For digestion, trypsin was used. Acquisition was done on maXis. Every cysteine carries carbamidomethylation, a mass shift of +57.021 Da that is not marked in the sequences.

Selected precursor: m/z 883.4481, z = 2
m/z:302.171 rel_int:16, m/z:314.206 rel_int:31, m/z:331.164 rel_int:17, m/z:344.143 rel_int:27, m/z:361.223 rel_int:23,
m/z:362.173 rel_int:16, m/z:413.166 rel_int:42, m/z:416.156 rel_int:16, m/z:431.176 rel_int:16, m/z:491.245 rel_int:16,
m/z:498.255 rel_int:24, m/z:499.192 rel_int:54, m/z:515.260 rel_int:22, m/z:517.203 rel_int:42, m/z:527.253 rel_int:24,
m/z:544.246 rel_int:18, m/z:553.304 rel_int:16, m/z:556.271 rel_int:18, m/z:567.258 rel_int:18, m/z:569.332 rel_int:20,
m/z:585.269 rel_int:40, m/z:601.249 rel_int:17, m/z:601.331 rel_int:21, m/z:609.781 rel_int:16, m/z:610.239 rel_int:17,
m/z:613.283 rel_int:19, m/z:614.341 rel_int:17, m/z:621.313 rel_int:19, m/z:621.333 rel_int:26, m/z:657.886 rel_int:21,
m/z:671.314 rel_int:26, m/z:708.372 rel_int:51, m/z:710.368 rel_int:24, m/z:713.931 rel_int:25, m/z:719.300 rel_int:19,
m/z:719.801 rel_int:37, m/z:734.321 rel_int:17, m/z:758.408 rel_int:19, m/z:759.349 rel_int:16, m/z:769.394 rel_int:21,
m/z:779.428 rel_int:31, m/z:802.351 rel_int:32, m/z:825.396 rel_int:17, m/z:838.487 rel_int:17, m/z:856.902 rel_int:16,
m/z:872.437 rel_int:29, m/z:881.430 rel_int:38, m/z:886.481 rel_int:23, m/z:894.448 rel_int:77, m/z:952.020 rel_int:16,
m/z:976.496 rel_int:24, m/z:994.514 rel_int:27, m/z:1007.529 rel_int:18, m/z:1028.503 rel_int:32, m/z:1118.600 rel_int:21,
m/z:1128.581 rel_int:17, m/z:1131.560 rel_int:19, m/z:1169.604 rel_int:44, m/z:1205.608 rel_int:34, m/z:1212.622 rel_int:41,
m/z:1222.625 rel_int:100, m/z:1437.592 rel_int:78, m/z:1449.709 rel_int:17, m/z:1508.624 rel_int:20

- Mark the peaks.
  344.143: b_3; 361.223: y_3; 413.166: b_4-H2O; 431.176: b_4; 515.260: int. SQLW; 613.283: b_6-H2O; 621.333: y_5; 708.372: y_6; 759.349: b_7; 769.394: y_13^2+; 872.437: b_8; 894.448: y_7; 1007.529: y_8; 1205.608: y_10-NH3; 1222.625: y_10

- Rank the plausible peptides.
  DLDSISQLWSLM(ox)VSR (confidence 0.90)